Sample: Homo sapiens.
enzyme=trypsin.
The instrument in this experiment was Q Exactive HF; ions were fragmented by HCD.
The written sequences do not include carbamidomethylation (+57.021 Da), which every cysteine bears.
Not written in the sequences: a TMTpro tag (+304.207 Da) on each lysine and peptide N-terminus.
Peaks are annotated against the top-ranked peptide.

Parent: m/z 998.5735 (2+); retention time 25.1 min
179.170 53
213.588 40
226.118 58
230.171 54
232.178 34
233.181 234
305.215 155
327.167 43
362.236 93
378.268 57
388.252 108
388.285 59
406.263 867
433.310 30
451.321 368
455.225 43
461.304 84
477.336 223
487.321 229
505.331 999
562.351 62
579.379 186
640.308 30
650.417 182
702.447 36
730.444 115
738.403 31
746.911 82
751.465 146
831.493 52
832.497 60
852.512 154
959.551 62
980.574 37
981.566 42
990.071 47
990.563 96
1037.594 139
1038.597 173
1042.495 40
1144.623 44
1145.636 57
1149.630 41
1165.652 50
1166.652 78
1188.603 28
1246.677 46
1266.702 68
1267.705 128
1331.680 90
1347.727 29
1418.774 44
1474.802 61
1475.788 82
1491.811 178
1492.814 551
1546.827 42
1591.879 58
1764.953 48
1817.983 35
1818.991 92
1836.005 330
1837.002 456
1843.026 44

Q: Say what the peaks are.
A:
m/z 226.118: int(PQ)
m/z 305.215: tag ion
m/z 327.167: int(PQT)
m/z 378.268: a1
m/z 406.263: b1
m/z 433.310: y1-H2O
m/z 451.321: y1
m/z 455.225: int(PQTQ)
m/z 477.336: a2
m/z 487.321: b2-H2O
m/z 505.331: b2
m/z 562.351: y2-NH3
m/z 579.379: y2
m/z 640.308: int(PQTQGQ)
m/z 650.417: y3
m/z 702.447: a4
m/z 730.444: b4
m/z 751.465: y4
m/z 831.493: b5
m/z 852.512: y5
m/z 959.551: b6
m/z 980.574: y6
m/z 1037.594: y7
m/z 1038.597: y7 13C
m/z 1144.623: b8
m/z 1165.652: y8
m/z 1266.702: y9
m/z 1491.811: y11

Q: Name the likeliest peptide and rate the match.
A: TVPQTQGQTTAQK (prob. 99%)